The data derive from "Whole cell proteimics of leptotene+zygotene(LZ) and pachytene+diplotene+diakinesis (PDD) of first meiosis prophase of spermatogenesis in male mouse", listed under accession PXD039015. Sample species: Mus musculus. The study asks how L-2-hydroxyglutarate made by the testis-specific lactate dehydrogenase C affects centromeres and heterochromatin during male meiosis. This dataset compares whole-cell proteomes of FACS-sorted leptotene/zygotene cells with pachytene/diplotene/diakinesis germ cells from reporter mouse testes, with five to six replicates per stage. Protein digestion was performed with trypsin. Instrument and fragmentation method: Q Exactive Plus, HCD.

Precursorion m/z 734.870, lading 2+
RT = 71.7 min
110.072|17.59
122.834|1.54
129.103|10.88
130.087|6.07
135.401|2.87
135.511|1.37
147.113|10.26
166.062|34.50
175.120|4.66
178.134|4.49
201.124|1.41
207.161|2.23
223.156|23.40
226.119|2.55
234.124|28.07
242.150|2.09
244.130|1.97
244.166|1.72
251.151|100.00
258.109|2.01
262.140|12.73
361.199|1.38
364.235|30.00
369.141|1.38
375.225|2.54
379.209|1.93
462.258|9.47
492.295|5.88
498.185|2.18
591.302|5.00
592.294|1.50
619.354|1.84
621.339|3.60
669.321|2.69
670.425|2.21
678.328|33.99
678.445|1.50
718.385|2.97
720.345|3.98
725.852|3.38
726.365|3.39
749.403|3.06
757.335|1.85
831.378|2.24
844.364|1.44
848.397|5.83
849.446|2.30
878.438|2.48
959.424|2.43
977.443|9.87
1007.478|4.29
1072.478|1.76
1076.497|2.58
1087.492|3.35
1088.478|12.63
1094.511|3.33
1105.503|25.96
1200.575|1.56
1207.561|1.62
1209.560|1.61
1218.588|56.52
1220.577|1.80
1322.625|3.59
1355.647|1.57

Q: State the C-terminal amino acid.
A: That is lysine (K).

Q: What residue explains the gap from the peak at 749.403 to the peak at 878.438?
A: It works out to 129.035, which fits glutamate (E) (residue mass 129.043).

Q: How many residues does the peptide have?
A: It contains 12 residues.

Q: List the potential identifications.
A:
1) IHIQEQEESLDK (prob. 99%)

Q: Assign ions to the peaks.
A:
| m/z | ion |
|---|---|
| 110.072 | H immonium |
| 129.103 | y(1)-18 |
| 130.087 | y(1)-17 |
| 147.113 | y(1) |
| 201.124 | SL internal |
| 223.156 | a(2) |
| 242.150 | IQ internal |
| 244.130 | y(2)-18 |
| 251.151 | b(2) |
| 258.109 | QE internal |
| 262.140 | y(2) |
| 364.235 | b(3) |
| 375.225 | y(3) |
| 379.209 | HIQ internal |
| 462.258 | y(4) |
| 492.295 | b(4) |
| 591.302 | y(5) |
| 621.339 | b(5) |
| 669.321 | y(11)-18^2 |
| 678.328 | y(11)^2 |
| 720.345 | y(6) |
| 749.403 | b(6) |
| 831.378 | y(7)-17 |
| 848.397 | y(7) |
| 878.438 | b(7) |
| 977.443 | y(8) |
| 1007.478 | b(8) |
| 1076.497 | b(9)-18 |
| 1087.492 | y(9)-18 |
| 1088.478 | y(9)-17 |
| 1094.511 | b(9) |
| 1105.503 | y(9) |
| 1200.575 | y(10)-18 |
| 1218.588 | y(10) |
| 1322.625 | b(11) |
| 1355.647 | y(11) |

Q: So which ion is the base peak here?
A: Ion b(2) is the peak at m/z 251.151: the first 2 residues (IH), charge 1+.